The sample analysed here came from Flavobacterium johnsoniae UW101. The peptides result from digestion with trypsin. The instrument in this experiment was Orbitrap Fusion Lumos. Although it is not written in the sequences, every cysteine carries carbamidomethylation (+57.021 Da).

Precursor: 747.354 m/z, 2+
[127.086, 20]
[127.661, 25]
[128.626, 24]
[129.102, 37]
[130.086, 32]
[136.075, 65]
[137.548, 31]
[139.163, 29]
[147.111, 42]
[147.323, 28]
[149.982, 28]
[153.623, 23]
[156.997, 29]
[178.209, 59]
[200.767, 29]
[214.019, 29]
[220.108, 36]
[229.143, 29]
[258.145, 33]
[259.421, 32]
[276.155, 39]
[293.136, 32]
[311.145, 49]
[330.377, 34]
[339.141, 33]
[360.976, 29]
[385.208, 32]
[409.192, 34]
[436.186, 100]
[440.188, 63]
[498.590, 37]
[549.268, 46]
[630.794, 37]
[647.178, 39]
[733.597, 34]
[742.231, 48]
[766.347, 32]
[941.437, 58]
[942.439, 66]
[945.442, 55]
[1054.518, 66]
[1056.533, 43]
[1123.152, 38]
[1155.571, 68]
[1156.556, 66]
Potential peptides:
* GGSHTLTYQICEK	almost certain
Monoisotopic mass: 1492.6980 Da
Share of listed intensity explained: 48%
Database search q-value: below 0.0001
What each peak is:
- 147.111: y1
- 276.155: y2
- 436.186: y3
- 549.268: y4
- 941.437: y7
- 1054.518: y8
- 1155.571: y9
- 339.141: b4
- 440.188: b5
- 409.192: b8^2+
- 945.442: b9
- 129.102: y1-18
- 130.086: y1-17
- 258.145: y2-18
- 311.145: a4
- 136.075: imm Y
- 942.439: y7 iso1